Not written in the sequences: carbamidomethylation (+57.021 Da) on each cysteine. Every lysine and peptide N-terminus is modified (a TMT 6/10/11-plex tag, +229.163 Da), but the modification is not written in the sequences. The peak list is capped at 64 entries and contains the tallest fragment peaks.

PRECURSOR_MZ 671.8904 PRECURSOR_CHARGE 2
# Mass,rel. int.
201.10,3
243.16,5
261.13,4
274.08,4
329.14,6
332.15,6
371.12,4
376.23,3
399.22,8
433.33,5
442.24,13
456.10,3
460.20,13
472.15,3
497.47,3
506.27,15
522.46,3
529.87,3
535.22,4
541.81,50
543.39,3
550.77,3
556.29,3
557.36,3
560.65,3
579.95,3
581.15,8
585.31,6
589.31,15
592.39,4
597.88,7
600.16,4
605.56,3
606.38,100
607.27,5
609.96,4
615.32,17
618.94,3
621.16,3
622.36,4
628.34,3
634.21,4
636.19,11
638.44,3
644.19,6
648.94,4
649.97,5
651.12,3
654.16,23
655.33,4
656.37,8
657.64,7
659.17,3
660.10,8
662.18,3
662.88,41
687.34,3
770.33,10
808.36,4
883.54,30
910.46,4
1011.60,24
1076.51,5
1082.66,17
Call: LELANIQAEL
How sure: 99%
Modified residues: only the fixed ones; Formula: C57[13C]4H104N13[15N]O19; Intensity explained: 32%; Backbone bonds with an ion: 6 of 9; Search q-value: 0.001; From protein: Apolipoprotein B-100 (Apob, Q7TMA5); Taxon: Rattus norvegicus
Peak annotations: 261.13 y2 +EL, 332.15 y3 +A, 460.20 y4 +Q, 687.34 y6 +NI, 585.31 b3 +LEL, 656.37 b4 +A, 770.33 b5 +N, 883.54 b6 +I, 1011.60 b7 +Q, 1082.66 b8 +A, 243.16 y2-H2O, 442.24 y4-H2O, 556.29 y5-NH3, 638.44 b4-H2O, 628.34 a4, 662.88 precursor-H2O++

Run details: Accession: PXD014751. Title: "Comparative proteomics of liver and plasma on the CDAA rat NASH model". In terms of species, the sample is from Rattus norvegicus. Sample details: strain: Han Wistar (RjHan:WI); time: 12 weeks on diet; diet: CDAA and CSAA animals mixed in one TMT plex. Protease used: trypsin. Spectra were acquired by CID fragmentation; the instrument was Orbitrap Fusion Lumos. Fragment masses are of low resolution, good to about 0.5 m/z.